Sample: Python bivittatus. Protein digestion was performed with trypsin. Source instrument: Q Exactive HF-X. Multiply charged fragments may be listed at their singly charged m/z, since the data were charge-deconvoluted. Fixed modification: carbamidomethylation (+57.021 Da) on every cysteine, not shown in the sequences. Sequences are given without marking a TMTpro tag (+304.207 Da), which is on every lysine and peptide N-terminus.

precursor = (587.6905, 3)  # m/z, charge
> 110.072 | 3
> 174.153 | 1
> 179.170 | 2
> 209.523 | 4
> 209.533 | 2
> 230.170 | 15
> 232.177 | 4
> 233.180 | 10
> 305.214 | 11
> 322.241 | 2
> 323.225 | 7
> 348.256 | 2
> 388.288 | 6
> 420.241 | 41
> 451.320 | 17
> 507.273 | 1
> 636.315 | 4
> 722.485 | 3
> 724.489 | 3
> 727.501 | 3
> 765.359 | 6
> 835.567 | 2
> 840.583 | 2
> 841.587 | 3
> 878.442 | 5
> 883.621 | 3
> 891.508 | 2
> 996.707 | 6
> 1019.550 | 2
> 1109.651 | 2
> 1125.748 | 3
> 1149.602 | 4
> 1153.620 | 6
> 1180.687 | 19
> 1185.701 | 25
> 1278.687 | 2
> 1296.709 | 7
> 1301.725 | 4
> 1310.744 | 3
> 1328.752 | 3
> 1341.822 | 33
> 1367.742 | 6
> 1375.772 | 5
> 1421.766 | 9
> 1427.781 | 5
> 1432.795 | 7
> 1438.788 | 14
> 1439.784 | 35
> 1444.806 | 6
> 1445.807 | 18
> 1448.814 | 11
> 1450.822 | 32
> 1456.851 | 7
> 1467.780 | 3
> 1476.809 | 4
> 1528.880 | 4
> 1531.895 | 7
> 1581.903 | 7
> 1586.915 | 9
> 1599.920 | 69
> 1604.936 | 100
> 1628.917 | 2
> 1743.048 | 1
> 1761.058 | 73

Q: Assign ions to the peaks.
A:
- 1761.058: precursor
- 420.241: b1
- 1341.822: y6
- 451.320: y1
- 305.214: cleaved tag
- 765.359: b4
- 996.707: y3
- 878.442: b5
- 883.621: y2
- 1310.744: b6

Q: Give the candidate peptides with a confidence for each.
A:
  DETDLKK | fairly confident

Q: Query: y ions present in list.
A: y1, y2, y3 and y6.

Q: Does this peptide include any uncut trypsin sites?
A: Cleavage was missed after K6, for a total of 1.

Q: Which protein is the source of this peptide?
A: Biorientation of chromosomes in cell division protein 1-like 1 (BOD1L1, A0A9F5N0J1), residues 2847 to 2853.